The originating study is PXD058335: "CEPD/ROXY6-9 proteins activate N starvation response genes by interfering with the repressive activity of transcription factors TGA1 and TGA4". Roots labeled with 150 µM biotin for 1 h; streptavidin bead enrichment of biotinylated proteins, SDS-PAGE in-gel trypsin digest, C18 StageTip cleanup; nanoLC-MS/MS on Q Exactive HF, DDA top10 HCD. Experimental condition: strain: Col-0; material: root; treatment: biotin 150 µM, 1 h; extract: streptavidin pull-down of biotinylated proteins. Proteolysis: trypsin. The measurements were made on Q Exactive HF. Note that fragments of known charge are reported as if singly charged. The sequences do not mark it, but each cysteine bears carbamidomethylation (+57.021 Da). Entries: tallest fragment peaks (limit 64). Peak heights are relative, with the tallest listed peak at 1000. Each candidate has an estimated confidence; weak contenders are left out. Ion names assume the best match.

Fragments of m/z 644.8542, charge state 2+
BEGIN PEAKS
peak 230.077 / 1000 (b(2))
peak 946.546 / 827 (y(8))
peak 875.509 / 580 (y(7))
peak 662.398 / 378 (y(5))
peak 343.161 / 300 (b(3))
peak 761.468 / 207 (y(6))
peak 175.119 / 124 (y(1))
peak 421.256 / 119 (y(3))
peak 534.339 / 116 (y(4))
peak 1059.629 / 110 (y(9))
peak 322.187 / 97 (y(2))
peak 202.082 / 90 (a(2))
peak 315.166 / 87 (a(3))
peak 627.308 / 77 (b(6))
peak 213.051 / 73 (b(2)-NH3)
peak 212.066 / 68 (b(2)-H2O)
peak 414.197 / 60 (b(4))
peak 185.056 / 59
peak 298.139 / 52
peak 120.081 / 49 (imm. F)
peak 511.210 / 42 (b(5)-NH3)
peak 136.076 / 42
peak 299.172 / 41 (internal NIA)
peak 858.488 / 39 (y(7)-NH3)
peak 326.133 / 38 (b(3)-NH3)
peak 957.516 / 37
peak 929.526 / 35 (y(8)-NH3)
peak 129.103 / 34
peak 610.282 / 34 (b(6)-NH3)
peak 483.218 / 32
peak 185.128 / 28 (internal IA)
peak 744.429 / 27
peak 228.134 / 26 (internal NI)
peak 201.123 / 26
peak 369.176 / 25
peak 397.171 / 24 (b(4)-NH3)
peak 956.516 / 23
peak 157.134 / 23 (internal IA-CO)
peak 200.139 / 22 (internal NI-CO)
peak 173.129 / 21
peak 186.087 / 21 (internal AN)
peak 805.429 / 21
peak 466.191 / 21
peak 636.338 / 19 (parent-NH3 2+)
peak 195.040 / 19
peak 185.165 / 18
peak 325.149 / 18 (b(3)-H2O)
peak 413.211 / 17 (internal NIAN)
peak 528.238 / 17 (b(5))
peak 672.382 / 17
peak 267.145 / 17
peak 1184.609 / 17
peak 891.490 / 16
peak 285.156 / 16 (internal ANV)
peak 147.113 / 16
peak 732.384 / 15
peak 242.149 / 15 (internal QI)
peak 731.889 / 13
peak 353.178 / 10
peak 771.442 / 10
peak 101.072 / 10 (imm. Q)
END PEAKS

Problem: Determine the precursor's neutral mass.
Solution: Taking the proton mass 1.00728 off the m/z and then multiplying by 2 gives 1287.694 Da.

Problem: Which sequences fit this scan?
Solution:
1. DNIANVQIVFR	0.99